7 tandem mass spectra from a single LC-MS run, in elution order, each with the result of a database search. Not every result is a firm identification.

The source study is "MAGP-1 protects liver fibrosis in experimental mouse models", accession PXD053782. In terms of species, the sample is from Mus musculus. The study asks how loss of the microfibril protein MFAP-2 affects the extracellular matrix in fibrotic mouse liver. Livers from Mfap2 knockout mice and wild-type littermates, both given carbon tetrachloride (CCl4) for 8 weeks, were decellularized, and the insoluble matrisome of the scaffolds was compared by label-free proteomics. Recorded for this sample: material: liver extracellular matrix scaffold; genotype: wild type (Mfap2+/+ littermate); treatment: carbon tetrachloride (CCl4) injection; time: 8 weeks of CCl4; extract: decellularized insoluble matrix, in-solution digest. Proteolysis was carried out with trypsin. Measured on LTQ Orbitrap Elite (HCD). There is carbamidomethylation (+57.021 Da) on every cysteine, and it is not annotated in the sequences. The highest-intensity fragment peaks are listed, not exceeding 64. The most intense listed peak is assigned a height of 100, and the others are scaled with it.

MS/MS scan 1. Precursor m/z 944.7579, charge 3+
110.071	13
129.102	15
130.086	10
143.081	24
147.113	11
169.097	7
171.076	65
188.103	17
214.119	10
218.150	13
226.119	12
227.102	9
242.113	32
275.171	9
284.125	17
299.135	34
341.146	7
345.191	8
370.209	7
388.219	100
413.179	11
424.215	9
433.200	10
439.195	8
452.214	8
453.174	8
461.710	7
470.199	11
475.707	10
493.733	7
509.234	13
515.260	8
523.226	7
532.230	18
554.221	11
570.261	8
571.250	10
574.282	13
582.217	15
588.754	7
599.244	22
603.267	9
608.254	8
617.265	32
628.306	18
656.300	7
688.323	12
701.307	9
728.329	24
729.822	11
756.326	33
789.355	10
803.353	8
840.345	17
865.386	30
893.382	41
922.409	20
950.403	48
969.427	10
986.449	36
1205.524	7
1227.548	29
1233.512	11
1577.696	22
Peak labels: 147.113 is y1; 218.150 is y2; 275.171 is y3; 388.219 is y4; 574.282 is y6; 688.323 is y7; 986.449 is y10; 493.733 is y10²⁺; 1227.548 is y13; 570.261 is b6; 756.326 is b8; 893.382 is b9; 950.403 is b10; 475.707 is b10²⁺; 532.230 is b11²⁺; 588.754 is b12²⁺; 1233.512 is b13; 617.265 is b13²⁺; 701.307 is b15²⁺; 729.822 is b16²⁺; 803.353 is b17²⁺; 129.102 is y1-H2O; 130.086 is y1-NH3; 370.209 is y4-H2O; 969.427 is y10-NH3; 523.226 is b11-H2O²⁺; 608.254 is b13-H2O²⁺; 728.329 is a8; 865.386 is a9; 922.409 is a10; 1205.524 is a13; 143.081 is internal GP[+15.9949]-CO; 169.097 is internal PA; 171.076 is internal GP[+15.9949]; 226.119 is internal GPA; 227.102 is internal P[+15.9949]P[+15.9949]; 242.113 is internal P[+15.9949]GA; 284.125 is internal GP[+15.9949]P[+15.9949]; 299.135 is internal P[+15.9949]GQ; 341.146 is internal GP[+15.9949]P[+15.9949]G; 413.179 is internal P[+15.9949]GQN; 452.214 is internal P[+15.9949]P[+15.9949]GPA; 470.199 is internal P[+15.9949]GQNG; 509.234 is internal P[+15.9949]P[+15.9949]GPAG; 599.244 is internal P[+15.9949]GQNGE; 110.071 is immonium H
Candidate sequences:
* GGP[+15.9949]GERGEHGP[+15.9949]P[+15.9949]GPAGFP[+15.9949]GAP[+15.9949]GQNGEP[+15.9949]GAK (0.65)
* something else (0.35)

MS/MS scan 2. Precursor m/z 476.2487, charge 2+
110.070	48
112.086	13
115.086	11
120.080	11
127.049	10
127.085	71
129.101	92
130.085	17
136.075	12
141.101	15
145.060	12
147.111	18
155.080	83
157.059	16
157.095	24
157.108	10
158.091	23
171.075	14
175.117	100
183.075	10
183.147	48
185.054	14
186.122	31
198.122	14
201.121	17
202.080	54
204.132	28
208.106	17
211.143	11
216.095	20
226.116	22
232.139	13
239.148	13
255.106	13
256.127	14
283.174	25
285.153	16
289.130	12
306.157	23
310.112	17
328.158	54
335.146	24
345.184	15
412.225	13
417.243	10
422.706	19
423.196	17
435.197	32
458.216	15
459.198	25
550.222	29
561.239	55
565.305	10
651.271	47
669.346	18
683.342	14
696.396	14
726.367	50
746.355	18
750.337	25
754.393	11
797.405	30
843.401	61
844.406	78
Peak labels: 147.111 is y1; 204.132 is y2; 669.346 is y7; 726.367 is y8; 797.405 is y9; 155.080 is b2; 226.116 is b3; 129.101 is y1-H2O; 130.085 is y1-NH3; 186.122 is y2-H2O; 208.106 is b3-H2O; 127.085 is a2; 198.122 is a3
Candidate sequences:
* GPAGPS[+27.9949]GPVGK (0.80)
* something else (0.20)

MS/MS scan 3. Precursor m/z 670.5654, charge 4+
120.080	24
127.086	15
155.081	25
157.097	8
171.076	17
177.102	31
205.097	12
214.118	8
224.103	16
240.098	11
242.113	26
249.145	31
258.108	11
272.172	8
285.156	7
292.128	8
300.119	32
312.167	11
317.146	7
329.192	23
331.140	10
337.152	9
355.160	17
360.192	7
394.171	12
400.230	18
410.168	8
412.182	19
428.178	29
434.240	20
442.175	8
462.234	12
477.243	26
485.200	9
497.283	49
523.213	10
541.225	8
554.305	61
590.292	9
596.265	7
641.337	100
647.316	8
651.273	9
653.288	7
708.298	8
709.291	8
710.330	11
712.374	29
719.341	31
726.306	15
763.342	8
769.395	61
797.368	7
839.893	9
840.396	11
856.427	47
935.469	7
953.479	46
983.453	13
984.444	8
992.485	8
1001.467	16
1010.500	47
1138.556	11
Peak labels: 272.172 is y2; 329.192 is y3; 400.230 is y4; 497.283 is y5; 249.145 is y5²⁺; 554.305 is y6; 641.337 is y7; 712.374 is y8; 769.395 is y9; 856.427 is y10; 953.479 is y11; 477.243 is y11²⁺; 1010.500 is y12; 1138.556 is y13; 719.341 is y16²⁺; 839.893 is y19²⁺; 205.097 is b2; 292.128 is b3; 462.234 is b5; 590.292 is b6; 647.316 is b7; 1001.467 is b11; 312.167 is y3-NH3; 935.469 is y11-H2O; 992.485 is y12-H2O; 710.330 is y16-H2O²⁺; 331.140 is b4-H2O; 840.396 is b9-NH3; 983.453 is b11-H2O; 984.444 is b11-NH3; 177.102 is a2; 434.240 is a5; 127.086 is internal GP-CO; 155.081 is internal GP; 171.076 is internal P[+15.9949]G; 224.103 is internal GSP-H2O; 240.098 is internal EQ-H2O; 242.113 is internal GSP; 258.108 is internal EQ; 300.119 is internal P[+15.9949]GE; 355.160 is internal PP[+15.9949]GS; 412.182 is internal EQGP; 428.178 is internal P[+15.9949]GEQ; 485.200 is internal P[+15.9949]GEQG; 541.225 is internal PGSP[+15.9949]GE; 120.080 is immonium F
Candidate sequences:
* GFSGLQGPP[+15.9949]GSPGSP[+15.9949]GEQGPSGASGPAGPR (0.65)
* something else (0.35)

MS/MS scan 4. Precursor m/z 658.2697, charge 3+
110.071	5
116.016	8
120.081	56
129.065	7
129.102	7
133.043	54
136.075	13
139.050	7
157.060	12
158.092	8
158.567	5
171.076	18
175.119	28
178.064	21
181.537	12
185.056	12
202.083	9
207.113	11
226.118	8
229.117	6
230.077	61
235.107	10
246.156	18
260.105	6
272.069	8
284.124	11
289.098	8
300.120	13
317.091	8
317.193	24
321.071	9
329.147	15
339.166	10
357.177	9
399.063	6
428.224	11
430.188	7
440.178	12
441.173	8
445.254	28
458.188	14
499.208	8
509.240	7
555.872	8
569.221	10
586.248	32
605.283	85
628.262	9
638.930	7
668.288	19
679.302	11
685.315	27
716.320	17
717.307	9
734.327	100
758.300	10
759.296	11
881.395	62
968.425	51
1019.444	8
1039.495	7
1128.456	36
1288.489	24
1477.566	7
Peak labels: 175.119 is y1; 246.156 is y2; 317.193 is y3; 445.254 is y4; 605.283 is y5; 734.327 is y6; 881.395 is y7; 968.425 is y8; 1128.456 is y9; 1288.489 is y10; 230.077 is b2; 329.147 is b3; 458.188 is b4; 586.248 is b5; 685.315 is b6; 158.092 is y1-NH3; 428.224 is y4-NH3; 716.320 is y6-H2O; 440.178 is b4-H2O; 569.221 is b5-NH3; 668.288 is b6-NH3; 202.083 is a2; 207.113 is internal SF-CO; 229.117 is internal VE; 235.107 is internal SF; 260.105 is internal VC; 289.098 is internal CQ; 321.071 is internal CC; 339.166 is internal VEQ-H2O; 357.177 is internal VEQ; 120.081 is immonium F; 133.043 is immonium C(cam)
Candidate sequences:
* NN[+0.9840]VEQVCCSFECQAAR (0.55)
* N[+0.9840]NVEQVCCSFECQAAR (0.40)
Protein match: Collagen alpha-1(VI) chain (Col6a1, Q04857) | Residues: 240-255

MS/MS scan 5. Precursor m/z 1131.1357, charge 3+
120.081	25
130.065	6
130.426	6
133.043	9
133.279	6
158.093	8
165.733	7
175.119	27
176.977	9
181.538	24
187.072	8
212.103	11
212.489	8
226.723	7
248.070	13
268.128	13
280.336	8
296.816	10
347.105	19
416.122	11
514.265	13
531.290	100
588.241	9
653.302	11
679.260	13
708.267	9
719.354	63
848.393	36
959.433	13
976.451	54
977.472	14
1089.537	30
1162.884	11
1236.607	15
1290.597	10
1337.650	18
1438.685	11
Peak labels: 175.119 is y1; 531.290 is y5; 719.354 is y7; 848.393 is y8; 976.451 is y9; 1089.537 is y10; 1236.607 is y11; 1337.650 is y12; 1438.685 is y13; 248.070 is b2; 158.093 is y1-NH3; 514.265 is y5-NH3; 959.433 is y9-NH3; 416.122 is b4-H2O; 187.072 is internal GE; 120.081 is immonium F; 133.043 is immonium C(cam)
Candidate sequences:
* SCGECIQAGPN[+0.9840]CGWCTNTTFLQEGMPTSAR (0.40)
* SCGECIQAGPNCGWCTN[+0.9840]TTFLQEGMPTSAR (0.35)
* SCGECIQ[+0.9840]AGPNCGWCTNTTFLQEGMPTSAR (0.10)
Protein match: Integrin beta-1 (Itgb1, P09055) | Residues: 34-63

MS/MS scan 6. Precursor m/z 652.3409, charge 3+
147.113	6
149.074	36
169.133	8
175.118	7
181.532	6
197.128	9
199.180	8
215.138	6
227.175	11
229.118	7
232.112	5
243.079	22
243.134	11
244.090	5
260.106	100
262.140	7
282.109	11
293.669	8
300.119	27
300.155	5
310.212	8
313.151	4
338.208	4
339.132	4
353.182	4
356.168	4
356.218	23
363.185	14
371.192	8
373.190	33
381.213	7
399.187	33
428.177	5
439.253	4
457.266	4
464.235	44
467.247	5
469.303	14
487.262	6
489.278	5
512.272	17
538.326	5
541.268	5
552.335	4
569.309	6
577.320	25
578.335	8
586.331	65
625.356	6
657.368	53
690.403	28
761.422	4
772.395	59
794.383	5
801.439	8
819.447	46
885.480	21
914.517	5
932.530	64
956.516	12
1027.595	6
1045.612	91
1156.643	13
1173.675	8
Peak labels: 175.118 is y1; 489.278 is y4; 586.331 is y5; 293.669 is y5²⁺; 657.368 is y6; 772.395 is y7; 885.480 is y8; 956.516 is y9; 300.119 is b3; 399.187 is b4; 512.272 is b5; 625.356 is b6; 569.309 is y5-NH3; 819.447 is y16-H2O²⁺; 282.109 is b3-H2O; 371.192 is a4; 300.155 is internal IDA; 310.212 is internal PVI; 538.326 is internal PVIID
Candidate sequences:
* [+27.9949]-SSPVIIDASTAIDAPSNLR (0.65)
* S[+27.9949]SPVIIDASTAIDAPSNLR (0.10)
* SS[+27.9949]PVIIDASTAIDAPSNLR (0.10)
Protein match: Fibronectin (Fn1, P11276) | Residues: 1982-2000

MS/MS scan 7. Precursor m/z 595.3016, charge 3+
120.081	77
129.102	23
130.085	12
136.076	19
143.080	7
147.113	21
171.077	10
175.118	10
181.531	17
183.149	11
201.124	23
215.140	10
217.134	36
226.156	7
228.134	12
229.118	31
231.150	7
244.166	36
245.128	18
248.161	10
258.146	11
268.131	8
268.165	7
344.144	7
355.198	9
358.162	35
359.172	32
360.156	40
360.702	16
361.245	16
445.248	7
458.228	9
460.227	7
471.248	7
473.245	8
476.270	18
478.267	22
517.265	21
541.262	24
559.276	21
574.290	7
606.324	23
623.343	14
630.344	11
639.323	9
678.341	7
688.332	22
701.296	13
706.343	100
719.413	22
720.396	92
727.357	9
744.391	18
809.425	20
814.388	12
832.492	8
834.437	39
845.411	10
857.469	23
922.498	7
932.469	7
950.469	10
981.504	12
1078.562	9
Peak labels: 147.113 is y1; 248.161 is y2; 361.245 is y3; 476.270 is y4; 623.343 is y5; 720.396 is y6; 360.702 is y6²⁺; 834.437 is y7; 981.504 is y8; 1078.562 is y9; 258.146 is b2; 458.228 is b4; 559.276 is b5; 706.343 is b6; 950.469 is b8; 129.102 is y1-H2O; 130.085 is y1-NH3; 541.262 is b5-H2O; 688.332 is b6-H2O; 201.124 is internal DL-CO; 215.140 is internal LT; 217.134 is internal FP-CO; 229.118 is internal DL; 245.128 is internal FP; 359.172 is internal PFN; 360.156 is internal PFD; 473.245 is internal PFDL; 574.290 is internal PFDLT; 120.081 is immonium F
Candidate sequences:
* KEAETFPFNPFDLTK (0.99)
Elemental formula: C84H122N18O25 | Calculated monoisotopic mass: 1782.8829 Da | Matched intensity: 62% | Protein match: Catalase (Cat, P24270) | Residues: 287-301